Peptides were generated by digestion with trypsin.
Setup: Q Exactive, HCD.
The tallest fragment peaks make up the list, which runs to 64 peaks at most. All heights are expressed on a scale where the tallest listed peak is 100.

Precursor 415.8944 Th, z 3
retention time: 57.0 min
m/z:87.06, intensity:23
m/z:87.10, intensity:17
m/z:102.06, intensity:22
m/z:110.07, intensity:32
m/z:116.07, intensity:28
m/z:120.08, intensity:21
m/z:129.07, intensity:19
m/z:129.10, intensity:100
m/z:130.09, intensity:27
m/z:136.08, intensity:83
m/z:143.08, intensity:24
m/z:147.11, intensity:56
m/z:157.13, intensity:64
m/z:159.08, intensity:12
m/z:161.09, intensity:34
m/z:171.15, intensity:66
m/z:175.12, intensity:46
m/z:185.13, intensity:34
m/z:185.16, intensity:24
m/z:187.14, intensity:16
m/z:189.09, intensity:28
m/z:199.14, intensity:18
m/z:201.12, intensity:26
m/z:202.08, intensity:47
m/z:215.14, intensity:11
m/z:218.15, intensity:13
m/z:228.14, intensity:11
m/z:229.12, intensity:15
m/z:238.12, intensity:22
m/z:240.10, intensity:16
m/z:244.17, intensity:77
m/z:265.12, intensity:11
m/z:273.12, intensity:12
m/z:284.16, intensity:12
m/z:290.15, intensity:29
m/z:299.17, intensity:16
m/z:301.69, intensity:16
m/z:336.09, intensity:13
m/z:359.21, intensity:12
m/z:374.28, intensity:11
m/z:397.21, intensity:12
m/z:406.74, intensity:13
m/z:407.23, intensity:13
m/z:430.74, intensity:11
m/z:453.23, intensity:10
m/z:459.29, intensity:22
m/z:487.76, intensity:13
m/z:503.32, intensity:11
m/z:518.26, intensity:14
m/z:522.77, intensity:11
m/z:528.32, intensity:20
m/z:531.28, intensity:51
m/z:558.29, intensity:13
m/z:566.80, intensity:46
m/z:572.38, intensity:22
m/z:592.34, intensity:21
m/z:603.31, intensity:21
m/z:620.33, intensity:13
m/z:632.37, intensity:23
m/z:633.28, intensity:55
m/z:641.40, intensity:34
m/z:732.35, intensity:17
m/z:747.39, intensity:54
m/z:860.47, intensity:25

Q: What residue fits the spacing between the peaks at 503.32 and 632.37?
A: The gap amounts to 129.05; the matching residue is glutamate (E) at residue mass 129.04.

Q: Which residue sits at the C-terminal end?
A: The residue is lysine (K).

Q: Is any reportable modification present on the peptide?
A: No, none.

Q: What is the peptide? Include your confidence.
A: LASNLDEEKVK - secure, 99%

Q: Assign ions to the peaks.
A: y1 = 147.11, y3 = 374.28, y4 = 503.32, y5 = 632.37, y6 = 747.39, y7 = 860.47, y7++ = 430.74, y8++ = 487.76, y9++ = 531.28, y10++ = 566.80, b2 = 185.13, y1-H2O = 129.10, y1-NH3 = 130.09, y9-NH3++ = 522.77, a2 = 157.13, a3 = 244.17, internal-ASN = 273.12, imm(N) = 87.06, imm(E) = 102.06

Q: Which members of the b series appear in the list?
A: b2.

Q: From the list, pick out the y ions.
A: y1, y3, y4, y5, y6, y7, y8, y9 and y10.

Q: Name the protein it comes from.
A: Protein SCP160 (SCP160, P06105), residues 323 to 333.